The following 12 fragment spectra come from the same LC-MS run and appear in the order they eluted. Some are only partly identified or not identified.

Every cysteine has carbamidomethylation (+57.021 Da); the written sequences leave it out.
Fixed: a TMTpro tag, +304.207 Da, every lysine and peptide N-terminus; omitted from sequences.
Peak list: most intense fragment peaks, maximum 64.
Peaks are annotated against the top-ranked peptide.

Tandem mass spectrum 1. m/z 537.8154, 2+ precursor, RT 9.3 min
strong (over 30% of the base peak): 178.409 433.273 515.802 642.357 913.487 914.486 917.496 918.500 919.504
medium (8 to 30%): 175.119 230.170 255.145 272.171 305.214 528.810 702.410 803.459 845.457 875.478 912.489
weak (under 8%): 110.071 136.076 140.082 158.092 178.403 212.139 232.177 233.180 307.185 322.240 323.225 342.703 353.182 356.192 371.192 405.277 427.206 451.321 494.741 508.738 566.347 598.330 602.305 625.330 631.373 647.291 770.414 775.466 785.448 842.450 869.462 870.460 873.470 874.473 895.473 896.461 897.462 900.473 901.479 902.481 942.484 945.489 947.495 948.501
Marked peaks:
y1-17	158.092
y1	175.119
y2-17	255.145
y2	272.171
cleaved tag	305.214
y3-17	356.192
internal PTAT	371.192
a1	405.277
b1	433.273
p-18^2	528.810
y6-17	625.330
b3	631.373
y6	642.357
b4	702.410
a5	775.466
b5-18	785.448
b5	803.459
Call: QPTATPR, probability 0.75

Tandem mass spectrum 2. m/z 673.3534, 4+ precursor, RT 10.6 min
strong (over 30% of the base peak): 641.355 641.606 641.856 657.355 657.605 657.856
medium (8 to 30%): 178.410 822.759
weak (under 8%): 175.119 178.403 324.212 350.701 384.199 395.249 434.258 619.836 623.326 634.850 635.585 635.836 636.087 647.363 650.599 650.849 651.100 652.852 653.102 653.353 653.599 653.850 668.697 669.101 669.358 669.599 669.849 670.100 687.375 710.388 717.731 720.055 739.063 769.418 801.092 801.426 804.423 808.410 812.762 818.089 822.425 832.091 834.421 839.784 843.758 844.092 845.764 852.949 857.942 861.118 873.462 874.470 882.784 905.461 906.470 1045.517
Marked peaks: none made
Call: no reliable match

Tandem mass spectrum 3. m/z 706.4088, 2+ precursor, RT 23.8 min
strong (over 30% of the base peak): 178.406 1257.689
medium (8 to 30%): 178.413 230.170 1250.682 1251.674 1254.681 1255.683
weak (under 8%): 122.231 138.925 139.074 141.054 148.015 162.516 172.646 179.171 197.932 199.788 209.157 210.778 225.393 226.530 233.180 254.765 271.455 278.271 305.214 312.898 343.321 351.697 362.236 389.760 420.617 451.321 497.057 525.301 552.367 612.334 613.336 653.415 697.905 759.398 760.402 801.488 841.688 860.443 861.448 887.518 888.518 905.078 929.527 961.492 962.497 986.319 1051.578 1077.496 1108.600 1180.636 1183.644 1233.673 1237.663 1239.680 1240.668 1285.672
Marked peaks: none made
Call: not identified

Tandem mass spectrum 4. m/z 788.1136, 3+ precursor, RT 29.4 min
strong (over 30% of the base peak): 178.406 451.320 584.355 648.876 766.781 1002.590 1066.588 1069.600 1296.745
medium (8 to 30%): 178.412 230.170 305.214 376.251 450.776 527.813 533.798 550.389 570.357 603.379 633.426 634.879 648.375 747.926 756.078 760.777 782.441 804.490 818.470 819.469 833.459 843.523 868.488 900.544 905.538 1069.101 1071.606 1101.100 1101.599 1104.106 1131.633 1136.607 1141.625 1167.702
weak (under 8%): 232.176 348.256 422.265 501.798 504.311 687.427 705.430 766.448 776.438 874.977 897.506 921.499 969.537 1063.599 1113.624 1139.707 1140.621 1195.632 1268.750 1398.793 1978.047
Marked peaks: none made
Call: no confident match

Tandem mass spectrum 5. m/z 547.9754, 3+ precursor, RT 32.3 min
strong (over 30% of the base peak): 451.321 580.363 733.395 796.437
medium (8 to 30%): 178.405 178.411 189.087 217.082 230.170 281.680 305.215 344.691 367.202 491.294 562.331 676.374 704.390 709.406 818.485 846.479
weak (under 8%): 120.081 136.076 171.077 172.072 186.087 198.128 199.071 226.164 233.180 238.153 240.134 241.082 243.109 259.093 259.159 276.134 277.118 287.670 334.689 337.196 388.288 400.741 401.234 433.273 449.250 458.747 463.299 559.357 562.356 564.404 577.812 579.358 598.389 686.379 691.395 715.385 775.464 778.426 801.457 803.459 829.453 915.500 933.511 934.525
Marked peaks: none made
Call: not identified

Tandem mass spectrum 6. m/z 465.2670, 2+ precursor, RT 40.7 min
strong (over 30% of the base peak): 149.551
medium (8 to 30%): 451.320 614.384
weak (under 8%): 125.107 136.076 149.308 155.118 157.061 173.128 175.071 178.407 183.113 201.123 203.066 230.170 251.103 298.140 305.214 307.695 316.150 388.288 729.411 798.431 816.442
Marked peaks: none made
Call: unknown

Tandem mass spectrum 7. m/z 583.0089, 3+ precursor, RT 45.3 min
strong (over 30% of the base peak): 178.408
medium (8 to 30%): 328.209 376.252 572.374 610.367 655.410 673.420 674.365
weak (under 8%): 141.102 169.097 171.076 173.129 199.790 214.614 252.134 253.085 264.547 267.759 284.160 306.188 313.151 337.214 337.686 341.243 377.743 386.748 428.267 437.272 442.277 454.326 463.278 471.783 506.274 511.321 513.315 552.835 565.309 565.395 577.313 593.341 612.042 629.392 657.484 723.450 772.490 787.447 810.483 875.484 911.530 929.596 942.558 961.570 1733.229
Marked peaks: none made
Call: unknown

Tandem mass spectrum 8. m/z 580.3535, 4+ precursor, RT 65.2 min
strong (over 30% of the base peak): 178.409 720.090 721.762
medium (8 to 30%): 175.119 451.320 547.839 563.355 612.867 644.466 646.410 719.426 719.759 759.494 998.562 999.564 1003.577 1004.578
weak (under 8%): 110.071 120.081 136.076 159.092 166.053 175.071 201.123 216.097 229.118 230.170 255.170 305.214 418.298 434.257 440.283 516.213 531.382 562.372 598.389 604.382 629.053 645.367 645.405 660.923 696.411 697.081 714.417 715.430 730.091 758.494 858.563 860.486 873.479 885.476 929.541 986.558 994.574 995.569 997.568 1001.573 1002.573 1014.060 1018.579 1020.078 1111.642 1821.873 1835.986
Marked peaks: none made
Call: unassigned

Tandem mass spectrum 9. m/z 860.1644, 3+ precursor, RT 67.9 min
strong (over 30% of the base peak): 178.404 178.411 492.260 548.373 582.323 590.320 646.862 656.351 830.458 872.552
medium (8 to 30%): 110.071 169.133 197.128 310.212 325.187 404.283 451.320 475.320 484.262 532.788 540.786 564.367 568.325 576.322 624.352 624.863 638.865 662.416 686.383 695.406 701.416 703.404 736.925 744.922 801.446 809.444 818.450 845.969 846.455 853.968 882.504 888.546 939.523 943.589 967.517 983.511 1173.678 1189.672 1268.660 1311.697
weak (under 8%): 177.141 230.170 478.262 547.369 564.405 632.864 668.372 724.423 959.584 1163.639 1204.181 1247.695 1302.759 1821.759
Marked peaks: none made
Call: unidentified

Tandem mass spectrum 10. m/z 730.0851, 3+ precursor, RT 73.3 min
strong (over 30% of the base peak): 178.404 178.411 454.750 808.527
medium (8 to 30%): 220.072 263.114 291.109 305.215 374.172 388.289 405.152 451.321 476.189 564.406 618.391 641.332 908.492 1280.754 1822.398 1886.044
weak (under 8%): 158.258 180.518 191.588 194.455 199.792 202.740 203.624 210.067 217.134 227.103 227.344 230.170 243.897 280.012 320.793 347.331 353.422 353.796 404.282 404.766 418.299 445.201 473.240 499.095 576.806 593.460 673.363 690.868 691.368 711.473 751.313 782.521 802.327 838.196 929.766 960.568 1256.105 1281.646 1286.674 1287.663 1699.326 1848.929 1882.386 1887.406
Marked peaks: none made
Call: no peptide assigned

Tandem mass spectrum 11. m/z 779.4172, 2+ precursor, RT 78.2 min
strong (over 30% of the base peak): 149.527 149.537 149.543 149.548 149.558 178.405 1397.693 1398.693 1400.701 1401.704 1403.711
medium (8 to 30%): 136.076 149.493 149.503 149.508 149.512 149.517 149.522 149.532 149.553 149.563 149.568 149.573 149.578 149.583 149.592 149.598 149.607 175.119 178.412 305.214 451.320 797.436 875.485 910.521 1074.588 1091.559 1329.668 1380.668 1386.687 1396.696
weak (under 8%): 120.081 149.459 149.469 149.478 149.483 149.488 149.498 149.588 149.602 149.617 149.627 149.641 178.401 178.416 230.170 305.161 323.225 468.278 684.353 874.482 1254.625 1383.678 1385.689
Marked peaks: none made
Call: none found

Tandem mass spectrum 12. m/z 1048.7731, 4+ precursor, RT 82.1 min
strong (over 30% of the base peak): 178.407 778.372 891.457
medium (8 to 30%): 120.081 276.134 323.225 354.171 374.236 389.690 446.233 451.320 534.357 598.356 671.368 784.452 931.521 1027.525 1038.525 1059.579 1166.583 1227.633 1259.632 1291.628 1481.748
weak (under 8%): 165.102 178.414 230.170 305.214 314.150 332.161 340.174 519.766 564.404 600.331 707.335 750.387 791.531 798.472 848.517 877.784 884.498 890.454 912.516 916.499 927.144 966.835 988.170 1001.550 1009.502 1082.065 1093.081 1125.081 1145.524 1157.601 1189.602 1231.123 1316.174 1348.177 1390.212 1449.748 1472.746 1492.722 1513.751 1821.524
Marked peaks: none made
Call: no confident match

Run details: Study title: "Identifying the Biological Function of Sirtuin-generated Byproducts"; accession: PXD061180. Organism of origin: Homo sapiens. Recorded for this sample: strain: HCT116; material: cell lysate; extract: soluble fraction after 48-58 °C heat gradient; multiplexed treatments: water control, O-acetyl-ADP-ribose, ADP-ribose, nicotinamide, NAD, AMP (1 mM each). Proteins were proteolysed with trypsin. MS instrument: Orbitrap Fusion Lumos | fragmentation: HCD.